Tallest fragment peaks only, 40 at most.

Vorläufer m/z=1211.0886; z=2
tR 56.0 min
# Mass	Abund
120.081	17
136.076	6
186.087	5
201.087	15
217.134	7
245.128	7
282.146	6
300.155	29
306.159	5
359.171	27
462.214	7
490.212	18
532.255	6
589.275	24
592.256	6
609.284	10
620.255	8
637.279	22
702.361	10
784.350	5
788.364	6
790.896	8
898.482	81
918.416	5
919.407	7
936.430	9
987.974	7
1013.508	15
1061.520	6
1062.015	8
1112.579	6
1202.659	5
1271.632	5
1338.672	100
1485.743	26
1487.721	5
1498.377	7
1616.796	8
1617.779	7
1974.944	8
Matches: {"EAVFPFNMFPEVDPVLGPEMR": "99%"}
Elemental formula: C112H165N25O31S2; Bonds covered: 12 of 20; Observed mass: 2420.163 Da
Assigned peaks:
m/z 1338.672: y12
m/z 898.482: y8
m/z 300.155: b3
m/z 359.171: internal PFN
m/z 1485.743: y13
m/z 589.275: y5
m/z 637.279: internal PFNMF
m/z 490.212: internal PFNM
m/z 120.081: Imm-F
m/z 201.087: b2
m/z 1013.508: y9
m/z 702.361: y6
m/z 936.430: b8
m/z 1062.015: y18²⁺ M+1
m/z 1974.944: y17
m/z 245.128: internal FP
m/z 919.407: b8-NH3
m/z 987.974: y17²⁺
m/z 217.134: internal FP-CO
m/z 788.364: b7-NH3
m/z 532.255: y4
m/z 282.146: b3-H2O
m/z 1061.520: y18²⁺
m/z 1112.579: y10
m/z 918.416: b8-H2O
m/z 306.159: y2

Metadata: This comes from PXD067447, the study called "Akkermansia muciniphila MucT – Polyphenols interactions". The sample is from Akkermansia muciniphila ATCC BAA-835. Sample conditions: strain: MucT (ATCC BAA-835); material: cells; medium: basal medium; treatment: vehicle control; time: 21 h. Digested with trypsin. The fragmentation method was HCD, and the measurements were made on Orbitrap Exploris 480.